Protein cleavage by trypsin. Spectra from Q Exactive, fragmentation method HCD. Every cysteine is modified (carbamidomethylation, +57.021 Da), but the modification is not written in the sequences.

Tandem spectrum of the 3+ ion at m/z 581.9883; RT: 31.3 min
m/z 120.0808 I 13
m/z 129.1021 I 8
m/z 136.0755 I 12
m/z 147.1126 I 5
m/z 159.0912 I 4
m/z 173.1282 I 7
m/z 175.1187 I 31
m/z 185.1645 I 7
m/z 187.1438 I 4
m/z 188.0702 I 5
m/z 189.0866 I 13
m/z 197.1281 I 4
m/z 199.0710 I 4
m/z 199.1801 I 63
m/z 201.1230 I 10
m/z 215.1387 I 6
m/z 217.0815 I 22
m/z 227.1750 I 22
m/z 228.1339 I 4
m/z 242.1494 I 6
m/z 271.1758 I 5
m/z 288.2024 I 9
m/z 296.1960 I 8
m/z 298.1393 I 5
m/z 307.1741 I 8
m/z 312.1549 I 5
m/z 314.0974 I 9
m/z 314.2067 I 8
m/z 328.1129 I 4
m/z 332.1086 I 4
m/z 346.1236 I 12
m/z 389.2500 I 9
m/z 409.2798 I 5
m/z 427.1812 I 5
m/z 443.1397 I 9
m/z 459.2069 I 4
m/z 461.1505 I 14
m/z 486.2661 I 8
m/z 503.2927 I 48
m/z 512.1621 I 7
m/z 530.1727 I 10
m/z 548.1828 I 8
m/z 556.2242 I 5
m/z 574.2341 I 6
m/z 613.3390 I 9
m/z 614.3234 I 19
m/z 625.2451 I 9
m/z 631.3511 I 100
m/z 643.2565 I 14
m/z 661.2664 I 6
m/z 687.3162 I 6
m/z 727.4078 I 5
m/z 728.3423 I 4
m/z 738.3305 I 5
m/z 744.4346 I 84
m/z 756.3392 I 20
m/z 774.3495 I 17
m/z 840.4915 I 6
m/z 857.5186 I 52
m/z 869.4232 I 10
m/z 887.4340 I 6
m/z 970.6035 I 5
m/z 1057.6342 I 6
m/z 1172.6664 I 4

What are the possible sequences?
IISEEDSILIQNTLR
Confidence: 99%

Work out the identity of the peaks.
- IS-CO internal, 173.1282
- y1, 175.1187
- TL-CO internal, 187.1438
- SE-CO internal, 189.0866
- TL-H2O internal, 197.1281
- SE-H2O internal, 199.0710
- a2, 199.1801
- IS internal, 201.1230
- TL internal, 215.1387
- SE internal, 217.0815
- b2, 227.1750
- IQ internal, 242.1494
- y2-NH3, 271.1758
- y2, 288.2024
- b3-H2O, 296.1960
- y5-H2O 2+, 307.1741
- EDS-H2O internal, 314.0974
- b3, 314.2067
- SEE-H2O internal, 328.1129
- EDS internal, 332.1086
- SEE internal, 346.1236
- y3, 389.2500
- ISEE internal, 459.2069
- SEED internal, 461.1505
- y4-NH3, 486.2661
- y4, 503.2927
- y5-H2O, 613.3390
- y5-NH3, 614.3234
- y5, 631.3511
- b6, 687.3162
- y6-NH3, 727.4078
- y6, 744.4346
- b7-H2O, 756.3392
- b7, 774.3495
- y7-NH3, 840.4915
- y7, 857.5186
- b8-H2O, 869.4232
- b8, 887.4340
- y8, 970.6035
- y9, 1057.6342
- y10, 1172.6664